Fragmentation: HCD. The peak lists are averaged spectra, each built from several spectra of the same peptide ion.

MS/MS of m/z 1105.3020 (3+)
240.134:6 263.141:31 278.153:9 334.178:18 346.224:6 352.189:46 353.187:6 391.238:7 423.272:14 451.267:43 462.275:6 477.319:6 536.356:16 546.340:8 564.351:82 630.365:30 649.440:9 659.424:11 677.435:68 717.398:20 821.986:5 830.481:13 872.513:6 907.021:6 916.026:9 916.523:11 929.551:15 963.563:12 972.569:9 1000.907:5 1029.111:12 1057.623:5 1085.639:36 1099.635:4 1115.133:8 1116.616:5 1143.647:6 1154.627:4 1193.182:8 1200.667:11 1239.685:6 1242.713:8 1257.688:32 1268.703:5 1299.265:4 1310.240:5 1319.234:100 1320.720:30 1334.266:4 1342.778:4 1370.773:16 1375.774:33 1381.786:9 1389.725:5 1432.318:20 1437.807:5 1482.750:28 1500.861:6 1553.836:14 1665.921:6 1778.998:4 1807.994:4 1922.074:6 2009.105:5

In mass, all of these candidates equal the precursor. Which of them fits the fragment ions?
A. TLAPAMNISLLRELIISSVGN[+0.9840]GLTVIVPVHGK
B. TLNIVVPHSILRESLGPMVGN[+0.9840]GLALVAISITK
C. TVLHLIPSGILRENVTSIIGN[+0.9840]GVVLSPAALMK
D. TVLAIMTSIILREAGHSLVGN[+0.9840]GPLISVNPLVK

Candidate C.

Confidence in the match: 0.99
Matched peaks:
  278.153 y2 +MK
  391.238 y3 +L
  462.275 y4 +A
  630.365 y6 +PA
  717.398 y7 +S
  830.481 y8 +L
  929.551 y9 +V
  1085.639 y11 +GV
  1200.667 y12 +N[+0.9840]
  1257.688 y13 +G
  1370.773 y14 +I
  1319.234 y26++
  1375.774 y27++ +I
  1432.318 y28++ +L
  1500.861 y29++ +H
  1000.907 y29+++
  451.267 b4
  564.351 b5 +L
  677.435 b6 +I
  821.986 b15++
  872.513 b16++ +T
  916.026 b17++ +S
  972.569 b18++ +I
  1029.111 b19++ +I
  1057.623 b20++ +G
  1115.133 b21++ +N[+0.9840]
  1143.647 b22++ +G
  1193.182 b23++ +V
  1242.713 b24++ +V
  1299.265 b25++ +L
  1342.778 b26++ +S
  1239.685 y13-H2O
  1310.240 y26-H2O++
  546.340 b5-H2O
  659.424 b6-H2O
  907.021 b17-H2O++
  963.563 b18-H2O++
  1334.266 b26-NH3++
  423.272 a4
  536.356 a5
  649.440 a6
  1099.635 p-NH3+++
  240.134 internal PAA
  477.319 internal LHLI
  916.523 b17++ isotope